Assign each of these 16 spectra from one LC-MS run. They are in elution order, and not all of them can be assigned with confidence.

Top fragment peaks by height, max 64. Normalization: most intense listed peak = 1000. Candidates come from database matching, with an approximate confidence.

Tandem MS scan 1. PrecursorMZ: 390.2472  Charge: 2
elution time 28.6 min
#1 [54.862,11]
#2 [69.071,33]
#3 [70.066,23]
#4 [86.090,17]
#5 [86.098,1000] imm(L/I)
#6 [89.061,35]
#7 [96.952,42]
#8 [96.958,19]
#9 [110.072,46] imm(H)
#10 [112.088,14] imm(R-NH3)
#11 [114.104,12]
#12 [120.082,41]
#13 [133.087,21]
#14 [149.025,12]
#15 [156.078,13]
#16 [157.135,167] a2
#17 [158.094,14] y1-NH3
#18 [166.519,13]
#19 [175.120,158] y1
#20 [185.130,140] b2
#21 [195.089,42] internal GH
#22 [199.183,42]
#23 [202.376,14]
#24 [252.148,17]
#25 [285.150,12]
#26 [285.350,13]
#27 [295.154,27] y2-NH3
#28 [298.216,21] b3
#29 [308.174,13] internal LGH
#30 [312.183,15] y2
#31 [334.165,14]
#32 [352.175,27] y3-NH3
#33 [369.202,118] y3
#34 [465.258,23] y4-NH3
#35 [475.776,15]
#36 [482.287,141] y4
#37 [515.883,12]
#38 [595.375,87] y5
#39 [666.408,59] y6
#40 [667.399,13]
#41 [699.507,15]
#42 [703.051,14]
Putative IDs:
  IAILGHR [0.99]
PTMs: none | Residues whose order the peaks leave open: none

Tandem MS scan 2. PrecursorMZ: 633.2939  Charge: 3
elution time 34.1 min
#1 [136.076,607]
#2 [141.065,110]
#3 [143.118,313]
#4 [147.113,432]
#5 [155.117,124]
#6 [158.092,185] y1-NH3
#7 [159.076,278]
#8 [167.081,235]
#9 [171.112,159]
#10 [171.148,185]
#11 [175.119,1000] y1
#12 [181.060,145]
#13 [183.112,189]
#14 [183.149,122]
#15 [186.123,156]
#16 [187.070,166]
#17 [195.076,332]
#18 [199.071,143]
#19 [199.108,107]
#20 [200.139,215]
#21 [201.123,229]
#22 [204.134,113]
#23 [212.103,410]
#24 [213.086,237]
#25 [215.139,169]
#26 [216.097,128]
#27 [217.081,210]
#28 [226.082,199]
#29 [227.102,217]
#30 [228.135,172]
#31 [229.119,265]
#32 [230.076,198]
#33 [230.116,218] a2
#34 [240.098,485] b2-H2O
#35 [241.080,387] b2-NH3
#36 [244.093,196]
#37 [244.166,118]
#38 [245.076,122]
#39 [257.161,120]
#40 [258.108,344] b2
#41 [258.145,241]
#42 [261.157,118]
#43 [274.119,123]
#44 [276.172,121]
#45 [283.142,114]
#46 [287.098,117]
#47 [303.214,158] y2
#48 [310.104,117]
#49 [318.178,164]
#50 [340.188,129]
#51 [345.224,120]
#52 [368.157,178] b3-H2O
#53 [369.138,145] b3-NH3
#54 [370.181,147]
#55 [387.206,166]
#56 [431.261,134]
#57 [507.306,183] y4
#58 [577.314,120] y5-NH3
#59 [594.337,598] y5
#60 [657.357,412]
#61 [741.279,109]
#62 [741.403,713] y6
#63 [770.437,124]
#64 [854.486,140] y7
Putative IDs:
  QEQEN[Deamidated]EGNNIFSGFKR [0.30]
  QEQENEGN[Deamidated]NIFSGFKR [0.30]
  QEQENEGNN[Deamidated]IFSGFKR [0.25]

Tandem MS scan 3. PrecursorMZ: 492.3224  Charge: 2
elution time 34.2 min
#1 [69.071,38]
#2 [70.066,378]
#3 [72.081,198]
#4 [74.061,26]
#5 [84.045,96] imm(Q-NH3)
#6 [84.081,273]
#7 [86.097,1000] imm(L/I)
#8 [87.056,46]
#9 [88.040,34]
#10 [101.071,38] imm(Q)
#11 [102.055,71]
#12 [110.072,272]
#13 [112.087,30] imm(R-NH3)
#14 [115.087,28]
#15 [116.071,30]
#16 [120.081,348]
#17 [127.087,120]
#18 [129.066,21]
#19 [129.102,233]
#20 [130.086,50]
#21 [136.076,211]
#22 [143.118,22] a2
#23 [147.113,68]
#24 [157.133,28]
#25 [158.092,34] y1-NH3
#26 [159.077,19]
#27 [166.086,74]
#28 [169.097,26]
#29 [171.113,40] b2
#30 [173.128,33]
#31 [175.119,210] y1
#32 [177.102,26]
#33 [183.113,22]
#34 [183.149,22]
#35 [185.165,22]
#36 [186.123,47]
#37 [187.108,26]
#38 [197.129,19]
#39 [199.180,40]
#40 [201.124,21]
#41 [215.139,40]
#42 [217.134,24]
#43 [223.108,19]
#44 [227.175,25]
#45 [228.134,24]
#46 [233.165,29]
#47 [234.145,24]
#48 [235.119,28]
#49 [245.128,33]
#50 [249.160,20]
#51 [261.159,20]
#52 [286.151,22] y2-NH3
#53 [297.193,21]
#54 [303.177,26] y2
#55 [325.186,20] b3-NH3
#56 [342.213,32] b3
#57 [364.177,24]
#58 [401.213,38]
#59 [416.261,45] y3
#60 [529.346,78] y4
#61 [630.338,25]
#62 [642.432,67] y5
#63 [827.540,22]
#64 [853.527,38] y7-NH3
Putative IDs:
  IGK[Carbamyl]LLLQR [0.70]

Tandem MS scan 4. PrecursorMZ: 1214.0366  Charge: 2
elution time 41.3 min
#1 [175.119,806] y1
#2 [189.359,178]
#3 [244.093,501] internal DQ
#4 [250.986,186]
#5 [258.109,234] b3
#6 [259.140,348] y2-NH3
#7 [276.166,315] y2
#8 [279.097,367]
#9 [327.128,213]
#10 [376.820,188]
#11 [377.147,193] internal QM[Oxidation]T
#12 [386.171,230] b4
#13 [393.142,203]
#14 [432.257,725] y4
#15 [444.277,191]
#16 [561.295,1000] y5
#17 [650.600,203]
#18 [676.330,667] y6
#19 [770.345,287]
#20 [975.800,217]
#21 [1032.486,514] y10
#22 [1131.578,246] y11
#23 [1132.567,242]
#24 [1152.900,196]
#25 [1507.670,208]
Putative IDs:
  AADQM[Oxidation]TGQTFNDVGALDDEGVTR [0.90]
PTMs: oxidation on M5 | Residues whose order the peaks leave open: A1-D3, M5-D12, G14-D17, G20-V21

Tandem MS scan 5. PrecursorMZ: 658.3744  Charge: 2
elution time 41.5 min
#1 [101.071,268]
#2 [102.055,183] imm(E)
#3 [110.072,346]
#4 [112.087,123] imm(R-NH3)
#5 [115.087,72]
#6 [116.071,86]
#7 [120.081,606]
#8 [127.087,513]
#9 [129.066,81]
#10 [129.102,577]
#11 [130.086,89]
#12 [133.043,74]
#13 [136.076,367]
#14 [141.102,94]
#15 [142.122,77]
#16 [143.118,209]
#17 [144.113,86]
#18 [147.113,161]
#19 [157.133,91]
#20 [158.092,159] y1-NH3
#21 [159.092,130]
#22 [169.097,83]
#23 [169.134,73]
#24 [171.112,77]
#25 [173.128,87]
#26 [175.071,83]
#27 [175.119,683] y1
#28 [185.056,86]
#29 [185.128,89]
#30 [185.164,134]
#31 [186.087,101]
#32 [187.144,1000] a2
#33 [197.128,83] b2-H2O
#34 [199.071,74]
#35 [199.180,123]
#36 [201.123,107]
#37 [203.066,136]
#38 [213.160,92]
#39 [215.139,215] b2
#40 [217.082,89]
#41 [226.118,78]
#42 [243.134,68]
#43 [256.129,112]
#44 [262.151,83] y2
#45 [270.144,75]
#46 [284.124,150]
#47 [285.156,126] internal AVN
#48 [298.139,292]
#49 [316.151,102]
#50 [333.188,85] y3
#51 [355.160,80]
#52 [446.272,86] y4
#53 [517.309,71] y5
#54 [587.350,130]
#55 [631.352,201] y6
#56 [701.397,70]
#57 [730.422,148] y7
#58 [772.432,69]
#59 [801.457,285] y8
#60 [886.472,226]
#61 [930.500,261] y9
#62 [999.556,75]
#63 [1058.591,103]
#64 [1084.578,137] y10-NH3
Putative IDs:
  TIK[Carbamyl]EAVNALASR [0.90]
PTMs: carbamylation on K3 | Residues whose order the peaks leave open: T1-I2

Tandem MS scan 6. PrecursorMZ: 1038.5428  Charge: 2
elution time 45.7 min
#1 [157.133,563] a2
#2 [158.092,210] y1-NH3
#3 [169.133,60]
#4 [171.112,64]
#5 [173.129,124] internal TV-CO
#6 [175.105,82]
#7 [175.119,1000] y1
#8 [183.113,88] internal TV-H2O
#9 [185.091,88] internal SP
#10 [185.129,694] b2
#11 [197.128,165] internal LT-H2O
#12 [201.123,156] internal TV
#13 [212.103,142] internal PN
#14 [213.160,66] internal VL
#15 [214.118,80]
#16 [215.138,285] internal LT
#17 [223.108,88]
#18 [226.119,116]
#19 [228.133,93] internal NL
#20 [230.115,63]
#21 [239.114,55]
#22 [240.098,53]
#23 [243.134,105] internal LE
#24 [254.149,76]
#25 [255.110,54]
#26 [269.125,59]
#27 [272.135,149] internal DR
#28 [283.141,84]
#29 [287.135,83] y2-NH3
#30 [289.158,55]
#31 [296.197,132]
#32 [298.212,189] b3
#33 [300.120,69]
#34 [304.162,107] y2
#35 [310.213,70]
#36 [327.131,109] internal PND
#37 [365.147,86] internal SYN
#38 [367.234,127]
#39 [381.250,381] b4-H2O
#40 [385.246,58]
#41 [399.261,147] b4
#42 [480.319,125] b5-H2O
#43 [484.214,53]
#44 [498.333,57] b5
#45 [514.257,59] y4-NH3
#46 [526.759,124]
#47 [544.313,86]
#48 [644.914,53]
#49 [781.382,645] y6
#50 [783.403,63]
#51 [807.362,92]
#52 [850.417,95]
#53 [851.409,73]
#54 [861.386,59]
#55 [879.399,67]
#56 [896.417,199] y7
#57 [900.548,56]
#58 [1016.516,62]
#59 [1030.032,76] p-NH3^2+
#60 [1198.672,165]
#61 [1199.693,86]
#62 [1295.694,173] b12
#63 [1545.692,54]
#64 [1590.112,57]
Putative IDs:
  AILTVLSPNDRN[Deamidated]SYNLER [0.80]

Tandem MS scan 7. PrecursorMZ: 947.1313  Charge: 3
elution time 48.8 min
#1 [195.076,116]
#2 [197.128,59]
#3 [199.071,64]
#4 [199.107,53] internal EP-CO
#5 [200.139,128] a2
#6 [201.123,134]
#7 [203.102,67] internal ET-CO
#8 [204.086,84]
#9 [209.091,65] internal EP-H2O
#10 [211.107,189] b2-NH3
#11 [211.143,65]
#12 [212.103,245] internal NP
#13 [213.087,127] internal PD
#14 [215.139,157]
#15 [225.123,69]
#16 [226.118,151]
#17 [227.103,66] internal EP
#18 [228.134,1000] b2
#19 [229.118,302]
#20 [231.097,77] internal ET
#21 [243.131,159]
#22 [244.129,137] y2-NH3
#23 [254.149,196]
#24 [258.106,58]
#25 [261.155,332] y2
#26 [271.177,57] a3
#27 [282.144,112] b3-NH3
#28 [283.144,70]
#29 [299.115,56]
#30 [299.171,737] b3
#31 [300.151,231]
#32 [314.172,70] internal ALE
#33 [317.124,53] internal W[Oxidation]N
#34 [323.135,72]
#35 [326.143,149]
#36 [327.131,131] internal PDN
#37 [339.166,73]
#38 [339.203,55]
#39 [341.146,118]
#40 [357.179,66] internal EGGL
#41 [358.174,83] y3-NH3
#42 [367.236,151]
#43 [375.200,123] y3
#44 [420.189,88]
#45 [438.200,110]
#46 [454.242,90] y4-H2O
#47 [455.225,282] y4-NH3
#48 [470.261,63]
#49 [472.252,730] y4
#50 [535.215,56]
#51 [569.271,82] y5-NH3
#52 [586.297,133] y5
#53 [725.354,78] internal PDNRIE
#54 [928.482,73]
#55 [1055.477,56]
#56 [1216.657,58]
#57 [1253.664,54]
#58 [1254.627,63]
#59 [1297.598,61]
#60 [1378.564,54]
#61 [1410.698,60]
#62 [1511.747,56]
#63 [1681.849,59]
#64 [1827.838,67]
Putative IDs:
  LNALEPDNRIESEGGLIETW[Oxidation]NPNNK [0.30]

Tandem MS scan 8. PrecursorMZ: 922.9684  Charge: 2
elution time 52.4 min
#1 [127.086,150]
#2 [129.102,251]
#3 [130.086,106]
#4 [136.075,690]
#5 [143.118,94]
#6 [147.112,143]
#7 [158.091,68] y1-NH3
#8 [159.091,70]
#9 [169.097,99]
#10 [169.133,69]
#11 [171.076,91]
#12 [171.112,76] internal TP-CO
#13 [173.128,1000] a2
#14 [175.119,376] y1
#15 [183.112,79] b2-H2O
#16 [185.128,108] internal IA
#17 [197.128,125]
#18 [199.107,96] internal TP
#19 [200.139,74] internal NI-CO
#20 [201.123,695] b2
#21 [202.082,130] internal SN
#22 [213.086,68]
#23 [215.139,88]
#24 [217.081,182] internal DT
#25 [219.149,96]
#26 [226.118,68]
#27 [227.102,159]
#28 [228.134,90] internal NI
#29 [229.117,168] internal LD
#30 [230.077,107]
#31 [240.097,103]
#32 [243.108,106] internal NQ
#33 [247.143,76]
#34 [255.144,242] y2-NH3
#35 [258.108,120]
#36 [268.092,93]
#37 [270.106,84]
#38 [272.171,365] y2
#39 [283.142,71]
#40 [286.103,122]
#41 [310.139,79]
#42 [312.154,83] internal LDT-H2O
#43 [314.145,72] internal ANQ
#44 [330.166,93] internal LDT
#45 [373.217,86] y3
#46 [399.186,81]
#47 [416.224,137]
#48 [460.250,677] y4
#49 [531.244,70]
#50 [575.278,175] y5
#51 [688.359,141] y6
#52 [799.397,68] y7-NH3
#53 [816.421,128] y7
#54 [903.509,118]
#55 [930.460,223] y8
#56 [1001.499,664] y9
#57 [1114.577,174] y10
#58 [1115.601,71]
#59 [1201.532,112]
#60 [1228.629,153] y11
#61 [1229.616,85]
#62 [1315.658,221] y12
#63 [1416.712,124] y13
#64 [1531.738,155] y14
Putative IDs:
  SLLDTSNIANQLDSTPR [0.99]
PTMs: none | Residues whose order the peaks leave open: S1-L2

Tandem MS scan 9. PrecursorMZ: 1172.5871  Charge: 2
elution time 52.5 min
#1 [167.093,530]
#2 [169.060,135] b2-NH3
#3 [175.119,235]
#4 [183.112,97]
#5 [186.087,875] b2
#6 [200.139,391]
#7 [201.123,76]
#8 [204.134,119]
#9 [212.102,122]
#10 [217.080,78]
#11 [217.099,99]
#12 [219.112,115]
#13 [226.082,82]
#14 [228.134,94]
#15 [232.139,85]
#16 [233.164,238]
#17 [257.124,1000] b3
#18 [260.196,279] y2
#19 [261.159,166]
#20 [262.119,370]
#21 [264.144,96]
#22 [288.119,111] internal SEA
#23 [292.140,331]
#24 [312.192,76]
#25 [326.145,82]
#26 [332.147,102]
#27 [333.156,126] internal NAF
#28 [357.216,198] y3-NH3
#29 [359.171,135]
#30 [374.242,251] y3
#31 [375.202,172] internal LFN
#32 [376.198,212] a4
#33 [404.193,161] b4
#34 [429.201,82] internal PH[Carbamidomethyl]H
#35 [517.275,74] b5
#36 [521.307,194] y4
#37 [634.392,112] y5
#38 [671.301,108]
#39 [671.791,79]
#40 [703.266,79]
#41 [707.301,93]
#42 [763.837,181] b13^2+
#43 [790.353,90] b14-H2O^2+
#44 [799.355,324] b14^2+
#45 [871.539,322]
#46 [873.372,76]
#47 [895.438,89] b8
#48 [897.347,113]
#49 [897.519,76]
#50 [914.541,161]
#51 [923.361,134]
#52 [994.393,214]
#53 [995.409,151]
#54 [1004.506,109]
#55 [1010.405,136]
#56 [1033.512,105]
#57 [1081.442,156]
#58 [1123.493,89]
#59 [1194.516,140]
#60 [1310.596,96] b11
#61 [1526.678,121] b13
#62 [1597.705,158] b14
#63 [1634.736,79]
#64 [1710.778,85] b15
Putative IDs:
  ANAFLSPH[Carbamidomethyl]HYDSEAILFNIK [0.60]
  ANAFLSPHH[Carbamidomethyl]YDSEAILFNIK [0.10]

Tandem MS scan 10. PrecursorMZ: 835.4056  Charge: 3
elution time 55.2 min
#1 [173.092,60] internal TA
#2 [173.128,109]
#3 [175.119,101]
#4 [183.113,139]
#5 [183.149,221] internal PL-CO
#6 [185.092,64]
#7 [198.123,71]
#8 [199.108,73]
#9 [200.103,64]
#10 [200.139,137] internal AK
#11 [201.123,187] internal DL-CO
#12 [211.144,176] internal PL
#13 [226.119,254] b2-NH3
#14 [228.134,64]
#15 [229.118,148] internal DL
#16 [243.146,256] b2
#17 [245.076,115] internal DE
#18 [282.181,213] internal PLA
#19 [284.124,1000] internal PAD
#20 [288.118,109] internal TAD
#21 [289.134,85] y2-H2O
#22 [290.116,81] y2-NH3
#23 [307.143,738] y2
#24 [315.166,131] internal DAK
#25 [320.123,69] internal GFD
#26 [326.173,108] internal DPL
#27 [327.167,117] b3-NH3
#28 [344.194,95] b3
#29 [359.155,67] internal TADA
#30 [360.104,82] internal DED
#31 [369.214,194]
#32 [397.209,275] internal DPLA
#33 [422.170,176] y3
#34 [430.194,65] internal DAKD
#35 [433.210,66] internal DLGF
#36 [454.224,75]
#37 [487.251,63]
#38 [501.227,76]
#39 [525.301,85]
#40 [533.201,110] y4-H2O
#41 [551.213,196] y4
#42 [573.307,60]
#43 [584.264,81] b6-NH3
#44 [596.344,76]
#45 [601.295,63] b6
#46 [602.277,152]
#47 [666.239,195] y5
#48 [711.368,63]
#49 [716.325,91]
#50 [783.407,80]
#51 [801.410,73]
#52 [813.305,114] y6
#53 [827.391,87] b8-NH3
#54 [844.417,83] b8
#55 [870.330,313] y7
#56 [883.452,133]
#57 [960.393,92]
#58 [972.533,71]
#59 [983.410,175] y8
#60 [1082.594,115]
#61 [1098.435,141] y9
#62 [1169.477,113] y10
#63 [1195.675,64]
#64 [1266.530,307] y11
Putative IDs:
  [Carbamyl]-AKTADAKDPLAIPADLGFDEDC[Carbamidomethyl]K [0.45]
  AK[Carbamyl]TADAKDPLAIPADLGFDEDC[Carbamidomethyl]K [0.40]

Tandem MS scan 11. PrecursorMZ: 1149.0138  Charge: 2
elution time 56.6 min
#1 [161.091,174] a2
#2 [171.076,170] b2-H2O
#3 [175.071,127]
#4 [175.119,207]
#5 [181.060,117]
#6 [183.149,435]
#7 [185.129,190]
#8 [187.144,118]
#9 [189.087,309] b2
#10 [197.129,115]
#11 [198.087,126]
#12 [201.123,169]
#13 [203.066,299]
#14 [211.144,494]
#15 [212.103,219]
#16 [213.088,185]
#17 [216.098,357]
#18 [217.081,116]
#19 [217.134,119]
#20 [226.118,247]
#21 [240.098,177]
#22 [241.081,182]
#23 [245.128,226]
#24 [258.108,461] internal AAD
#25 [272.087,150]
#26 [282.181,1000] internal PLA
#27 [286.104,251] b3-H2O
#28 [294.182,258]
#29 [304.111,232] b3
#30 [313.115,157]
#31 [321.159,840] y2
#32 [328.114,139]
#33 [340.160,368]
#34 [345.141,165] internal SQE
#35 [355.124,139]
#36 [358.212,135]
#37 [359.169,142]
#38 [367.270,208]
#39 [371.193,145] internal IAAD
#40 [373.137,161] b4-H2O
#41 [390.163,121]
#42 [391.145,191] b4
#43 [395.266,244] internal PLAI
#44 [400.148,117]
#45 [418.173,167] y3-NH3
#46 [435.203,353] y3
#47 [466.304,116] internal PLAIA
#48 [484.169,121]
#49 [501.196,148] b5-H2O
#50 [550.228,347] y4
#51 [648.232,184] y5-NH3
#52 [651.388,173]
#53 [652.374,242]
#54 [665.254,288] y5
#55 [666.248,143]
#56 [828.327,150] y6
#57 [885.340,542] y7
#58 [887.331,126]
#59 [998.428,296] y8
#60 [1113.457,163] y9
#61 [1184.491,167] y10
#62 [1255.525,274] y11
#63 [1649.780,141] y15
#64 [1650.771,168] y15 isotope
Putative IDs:
  TSDSQEPLAIAADIGYDDNC[Propionamide]K [0.75]

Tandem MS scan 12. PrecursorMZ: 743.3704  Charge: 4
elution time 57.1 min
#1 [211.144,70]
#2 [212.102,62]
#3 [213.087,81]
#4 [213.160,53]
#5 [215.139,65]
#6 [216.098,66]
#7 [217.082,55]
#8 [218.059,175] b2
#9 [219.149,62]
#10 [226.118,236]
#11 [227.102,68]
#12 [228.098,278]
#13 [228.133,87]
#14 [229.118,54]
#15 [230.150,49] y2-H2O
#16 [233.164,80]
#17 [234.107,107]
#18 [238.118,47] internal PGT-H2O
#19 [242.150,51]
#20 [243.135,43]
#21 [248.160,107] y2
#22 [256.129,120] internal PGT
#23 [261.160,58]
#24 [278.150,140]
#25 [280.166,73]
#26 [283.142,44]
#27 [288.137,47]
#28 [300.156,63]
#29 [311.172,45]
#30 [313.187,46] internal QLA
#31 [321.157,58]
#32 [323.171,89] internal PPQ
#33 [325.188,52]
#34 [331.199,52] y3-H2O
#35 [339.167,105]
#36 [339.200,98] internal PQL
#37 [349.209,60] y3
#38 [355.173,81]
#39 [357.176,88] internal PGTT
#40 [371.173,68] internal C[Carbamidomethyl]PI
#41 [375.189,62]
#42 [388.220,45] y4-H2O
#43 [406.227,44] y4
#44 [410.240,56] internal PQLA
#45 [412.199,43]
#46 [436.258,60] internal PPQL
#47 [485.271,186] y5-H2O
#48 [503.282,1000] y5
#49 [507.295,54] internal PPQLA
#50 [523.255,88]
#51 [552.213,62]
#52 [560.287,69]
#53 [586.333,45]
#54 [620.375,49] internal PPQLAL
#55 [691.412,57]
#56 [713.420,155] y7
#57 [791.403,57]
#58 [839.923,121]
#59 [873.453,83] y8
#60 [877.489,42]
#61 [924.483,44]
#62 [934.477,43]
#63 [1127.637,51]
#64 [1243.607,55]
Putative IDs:
  GC[Carbamidomethyl]TPPQLALAWLHHQGNDVC[Carbamidomethyl]PIPGTTK as its M+2 isotope [0.85]
PTMs: carbamidomethylation on C2 and carbamidomethylation on C20 | Residues whose order the peaks leave open: G1-C2, T3-V19, P21-I22, T26-K27

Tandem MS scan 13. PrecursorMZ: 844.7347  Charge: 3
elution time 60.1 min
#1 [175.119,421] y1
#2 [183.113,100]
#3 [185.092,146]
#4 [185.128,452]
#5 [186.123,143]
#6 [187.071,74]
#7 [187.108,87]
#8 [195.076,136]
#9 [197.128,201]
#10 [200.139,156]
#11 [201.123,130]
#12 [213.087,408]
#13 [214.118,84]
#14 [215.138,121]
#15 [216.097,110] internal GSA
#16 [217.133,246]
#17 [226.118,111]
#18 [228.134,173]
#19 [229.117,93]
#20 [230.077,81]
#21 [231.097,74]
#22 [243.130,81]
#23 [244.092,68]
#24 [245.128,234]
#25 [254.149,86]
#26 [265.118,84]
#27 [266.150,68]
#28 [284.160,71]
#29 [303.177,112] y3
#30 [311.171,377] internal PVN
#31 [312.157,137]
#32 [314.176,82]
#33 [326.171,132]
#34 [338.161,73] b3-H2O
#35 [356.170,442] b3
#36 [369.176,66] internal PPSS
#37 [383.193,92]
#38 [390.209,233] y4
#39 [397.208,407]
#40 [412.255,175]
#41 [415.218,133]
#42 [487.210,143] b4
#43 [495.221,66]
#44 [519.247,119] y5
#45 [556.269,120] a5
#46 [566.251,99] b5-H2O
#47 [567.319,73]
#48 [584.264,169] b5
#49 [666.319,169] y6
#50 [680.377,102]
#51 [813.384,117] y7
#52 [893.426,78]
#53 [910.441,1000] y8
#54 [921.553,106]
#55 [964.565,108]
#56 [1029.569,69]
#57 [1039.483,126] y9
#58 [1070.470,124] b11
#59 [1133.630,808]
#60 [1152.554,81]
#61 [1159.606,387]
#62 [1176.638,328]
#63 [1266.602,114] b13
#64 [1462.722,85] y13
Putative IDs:
  AFHMPPSSGSAPVNLEPFFESAGR [0.99]
PTMs: none | Residues whose order the peaks leave open: A1-H3, P6-A11, P12-V13, N14-L15, A22-G23

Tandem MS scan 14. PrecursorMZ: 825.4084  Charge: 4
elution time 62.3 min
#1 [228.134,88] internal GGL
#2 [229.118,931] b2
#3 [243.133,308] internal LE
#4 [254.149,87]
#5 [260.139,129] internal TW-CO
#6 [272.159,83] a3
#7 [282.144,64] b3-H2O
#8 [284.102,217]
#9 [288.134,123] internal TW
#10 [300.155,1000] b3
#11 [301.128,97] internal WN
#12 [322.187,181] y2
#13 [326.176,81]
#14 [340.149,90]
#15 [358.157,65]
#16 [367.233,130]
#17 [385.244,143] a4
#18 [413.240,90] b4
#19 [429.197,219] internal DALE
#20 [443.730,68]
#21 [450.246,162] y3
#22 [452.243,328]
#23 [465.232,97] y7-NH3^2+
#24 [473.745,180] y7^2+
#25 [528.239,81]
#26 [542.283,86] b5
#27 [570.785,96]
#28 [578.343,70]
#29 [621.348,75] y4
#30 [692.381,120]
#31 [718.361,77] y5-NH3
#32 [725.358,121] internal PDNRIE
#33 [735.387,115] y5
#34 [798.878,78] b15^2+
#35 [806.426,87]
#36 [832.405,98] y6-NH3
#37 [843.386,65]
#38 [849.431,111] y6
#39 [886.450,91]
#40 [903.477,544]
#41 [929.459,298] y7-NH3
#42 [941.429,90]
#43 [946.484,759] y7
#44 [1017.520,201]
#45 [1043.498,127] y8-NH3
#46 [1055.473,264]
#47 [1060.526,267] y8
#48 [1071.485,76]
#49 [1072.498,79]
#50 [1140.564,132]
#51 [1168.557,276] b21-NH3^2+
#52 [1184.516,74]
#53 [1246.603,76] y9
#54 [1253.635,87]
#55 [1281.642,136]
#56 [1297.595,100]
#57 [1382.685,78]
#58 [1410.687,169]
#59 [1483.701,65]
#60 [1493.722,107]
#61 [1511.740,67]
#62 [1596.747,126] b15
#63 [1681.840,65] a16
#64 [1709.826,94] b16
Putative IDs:
  LDALEPDNRIESEGGLIETWNPNNK[Carbamyl]QFR [0.90]
PTMs: carbamylation on K25 | Residues whose order the peaks leave open: L1-D2, P6-G15, I17-T19, F27-R28

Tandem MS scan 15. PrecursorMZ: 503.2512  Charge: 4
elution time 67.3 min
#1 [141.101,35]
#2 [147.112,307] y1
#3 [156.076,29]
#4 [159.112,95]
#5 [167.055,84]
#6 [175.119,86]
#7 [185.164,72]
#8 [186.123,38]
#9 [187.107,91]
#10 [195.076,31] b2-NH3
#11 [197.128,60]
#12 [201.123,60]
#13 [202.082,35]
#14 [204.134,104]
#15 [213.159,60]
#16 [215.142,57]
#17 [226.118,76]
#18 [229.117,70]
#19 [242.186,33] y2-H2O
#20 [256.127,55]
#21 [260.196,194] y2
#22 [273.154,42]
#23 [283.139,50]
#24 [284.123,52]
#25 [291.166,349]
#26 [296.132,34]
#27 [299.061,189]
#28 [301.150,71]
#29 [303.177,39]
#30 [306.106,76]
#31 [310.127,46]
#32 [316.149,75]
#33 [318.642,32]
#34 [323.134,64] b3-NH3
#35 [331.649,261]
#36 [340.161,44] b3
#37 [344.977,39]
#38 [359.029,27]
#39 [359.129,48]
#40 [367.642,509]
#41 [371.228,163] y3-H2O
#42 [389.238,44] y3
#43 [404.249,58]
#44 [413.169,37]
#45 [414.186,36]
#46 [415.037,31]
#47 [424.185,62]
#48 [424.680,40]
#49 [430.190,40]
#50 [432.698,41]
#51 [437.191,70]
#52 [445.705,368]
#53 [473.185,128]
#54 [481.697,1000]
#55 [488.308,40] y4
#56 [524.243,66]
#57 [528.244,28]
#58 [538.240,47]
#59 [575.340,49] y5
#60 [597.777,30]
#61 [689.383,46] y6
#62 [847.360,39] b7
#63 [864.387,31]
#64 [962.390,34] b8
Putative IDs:
  NPQLQDLDIFVNSVEIK + a calcium ion in place of two protons (+37.947 Da) (site open) [0.90]

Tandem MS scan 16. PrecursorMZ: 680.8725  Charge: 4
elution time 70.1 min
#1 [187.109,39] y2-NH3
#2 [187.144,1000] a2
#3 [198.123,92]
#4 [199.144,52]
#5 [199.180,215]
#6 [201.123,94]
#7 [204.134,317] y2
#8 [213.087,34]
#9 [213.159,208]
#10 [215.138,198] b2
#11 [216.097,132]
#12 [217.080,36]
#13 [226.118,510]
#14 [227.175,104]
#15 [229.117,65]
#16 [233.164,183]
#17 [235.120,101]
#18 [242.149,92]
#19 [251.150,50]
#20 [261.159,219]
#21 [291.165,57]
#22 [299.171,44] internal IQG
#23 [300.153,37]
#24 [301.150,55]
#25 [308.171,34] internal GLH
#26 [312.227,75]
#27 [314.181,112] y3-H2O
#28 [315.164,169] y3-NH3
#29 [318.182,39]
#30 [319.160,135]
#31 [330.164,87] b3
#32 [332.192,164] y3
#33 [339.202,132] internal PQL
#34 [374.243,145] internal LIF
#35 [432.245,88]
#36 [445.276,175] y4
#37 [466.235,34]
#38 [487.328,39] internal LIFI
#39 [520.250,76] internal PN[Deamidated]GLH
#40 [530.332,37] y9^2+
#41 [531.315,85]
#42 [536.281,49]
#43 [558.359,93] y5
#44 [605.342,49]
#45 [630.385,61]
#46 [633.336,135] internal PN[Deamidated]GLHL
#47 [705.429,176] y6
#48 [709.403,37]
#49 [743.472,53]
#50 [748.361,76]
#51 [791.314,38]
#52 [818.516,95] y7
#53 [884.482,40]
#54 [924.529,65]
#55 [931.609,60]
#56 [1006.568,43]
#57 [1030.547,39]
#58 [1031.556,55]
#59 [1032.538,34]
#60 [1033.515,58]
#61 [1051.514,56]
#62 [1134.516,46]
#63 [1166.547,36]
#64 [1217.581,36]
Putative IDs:
  TIDPN[Deamidated]GLHLPSFSPSPQLIFIIQGK [0.85]
PTMs: deamidation on N5 | Residues whose order the peaks leave open: T1-I2, P4-P16, Q17-L18, G24-K25

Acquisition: The peptides come from proteins digested with trypsin. Precursor fragmentation: HCD.